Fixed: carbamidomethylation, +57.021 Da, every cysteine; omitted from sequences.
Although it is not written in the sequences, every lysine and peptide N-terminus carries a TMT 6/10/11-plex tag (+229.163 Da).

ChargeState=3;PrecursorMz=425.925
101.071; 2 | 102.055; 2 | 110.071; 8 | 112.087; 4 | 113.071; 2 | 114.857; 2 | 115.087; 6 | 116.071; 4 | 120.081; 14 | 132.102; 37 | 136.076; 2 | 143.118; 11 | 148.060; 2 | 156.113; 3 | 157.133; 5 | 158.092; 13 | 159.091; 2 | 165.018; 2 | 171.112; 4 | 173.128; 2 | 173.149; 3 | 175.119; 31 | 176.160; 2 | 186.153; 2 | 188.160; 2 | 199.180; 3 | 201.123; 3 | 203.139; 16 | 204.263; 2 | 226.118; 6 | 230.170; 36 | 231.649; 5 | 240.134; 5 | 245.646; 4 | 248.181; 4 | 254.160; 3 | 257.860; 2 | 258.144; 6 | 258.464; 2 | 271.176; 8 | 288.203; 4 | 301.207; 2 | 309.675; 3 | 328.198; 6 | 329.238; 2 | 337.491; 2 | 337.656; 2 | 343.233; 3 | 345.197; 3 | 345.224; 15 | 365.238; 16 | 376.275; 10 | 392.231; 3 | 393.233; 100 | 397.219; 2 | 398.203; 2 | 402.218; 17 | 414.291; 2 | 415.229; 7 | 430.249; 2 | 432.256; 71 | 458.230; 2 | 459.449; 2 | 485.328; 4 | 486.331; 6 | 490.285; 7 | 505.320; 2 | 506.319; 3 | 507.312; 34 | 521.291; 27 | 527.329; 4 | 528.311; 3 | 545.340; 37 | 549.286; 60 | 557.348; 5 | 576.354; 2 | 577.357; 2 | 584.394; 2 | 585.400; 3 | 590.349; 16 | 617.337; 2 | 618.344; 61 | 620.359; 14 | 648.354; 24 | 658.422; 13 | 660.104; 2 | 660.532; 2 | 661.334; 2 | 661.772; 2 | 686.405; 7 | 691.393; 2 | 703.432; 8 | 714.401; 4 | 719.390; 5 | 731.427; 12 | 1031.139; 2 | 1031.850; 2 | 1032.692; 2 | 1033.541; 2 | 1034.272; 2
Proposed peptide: YPQLLSGIR
Match confidence: 0.99
PTMs: only the fixed ones
Monoisotopic mass: 1274.7550 Da
Share of listed intensity explained: 55%
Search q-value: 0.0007
Measured neutral mass: 1274.753 Da
Fragment matches: 101.071 (immonium Q); 112.087 (immonium R-NH3); 136.076 (immonium Y); 143.118 (int. GI-CO); 158.092 (y1-NH3); 171.112 (int. GI); 173.128 (int. LS-CO); 175.119 (y1); 201.123 (int. LS); 226.118 (int. PQ); 230.170 (cleaved tag); 240.134 (int. LSG-H2O); 258.144 (int. LSG); 271.176 (y2-NH3); 288.203 (y2); 328.198 (y3-NH3); 345.224 (y3); 365.238 (a1); 393.233 (b1); 415.229 (y4-NH3); 432.256 (y4); 490.285 (b2); 527.329 (y5-H2O); 528.311 (y5-NH3); 545.340 (y5); 590.349 (a3); 618.344 (b3); 658.422 (y6); 703.432 (a4); 714.401 (b4-NH3); 731.427 (b4)

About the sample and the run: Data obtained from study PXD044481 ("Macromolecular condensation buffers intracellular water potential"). Sample organism: Mus musculus. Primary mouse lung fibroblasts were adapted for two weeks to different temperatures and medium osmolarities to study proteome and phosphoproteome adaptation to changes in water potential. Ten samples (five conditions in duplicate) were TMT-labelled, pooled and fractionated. Conditions of this sample: material: primary lung fibroblasts; tmt channels: control, hypoosmotic, hyperosmotic, low temperature, high temperature (duplicates) mixed in one run. For digestion, trypsin was used. MS2 spectra: HCD, acquired on Q Exactive.